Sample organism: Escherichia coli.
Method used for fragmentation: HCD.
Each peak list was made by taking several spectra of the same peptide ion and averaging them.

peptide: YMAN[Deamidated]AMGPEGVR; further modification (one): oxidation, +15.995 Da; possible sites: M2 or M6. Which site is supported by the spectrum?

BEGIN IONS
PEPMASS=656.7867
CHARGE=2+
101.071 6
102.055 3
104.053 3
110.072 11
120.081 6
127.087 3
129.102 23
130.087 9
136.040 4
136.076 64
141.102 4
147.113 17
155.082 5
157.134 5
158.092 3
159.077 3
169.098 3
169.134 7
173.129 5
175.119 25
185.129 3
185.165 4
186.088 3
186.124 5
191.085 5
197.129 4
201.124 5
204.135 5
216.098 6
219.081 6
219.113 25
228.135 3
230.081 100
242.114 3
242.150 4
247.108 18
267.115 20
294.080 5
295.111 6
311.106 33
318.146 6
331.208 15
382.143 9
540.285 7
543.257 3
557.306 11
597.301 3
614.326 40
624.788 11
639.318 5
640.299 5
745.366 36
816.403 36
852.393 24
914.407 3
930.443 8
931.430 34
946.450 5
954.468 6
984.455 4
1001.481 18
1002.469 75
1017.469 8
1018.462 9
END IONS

The fragment evidence, y7 at 745.366, y8 at 816.403 and y10 at 1002.469, agrees with M2 but not with M6. The modified site is M2, giving YM[Oxidation]AN[Deamidated]AMGPEGVR.

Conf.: 0.99
Identified fragments: immonium E at 102.055, immonium M at 104.053, int GP-CO at 127.087, immonium Y at 136.076, int GP at 155.082, y1-NH3 at 158.092, y1 at 175.119, int M[Oxidation]A-CO at 191.085, int M[Oxidation]A at 219.081, b2-CH4SO at 247.108, b2 at 311.106, b3-CH4SO at 318.146, y3 at 331.208, b3 at 382.143, y5 at 557.306, y6-NH3 at 597.301, y6 at 614.326, prec-CH4SO(2+) at 624.788, y7 at 745.366, y8 at 816.403, y9-NH3 at 914.407, y9 at 931.430, y10-H2O at 984.455, y10 at 1002.469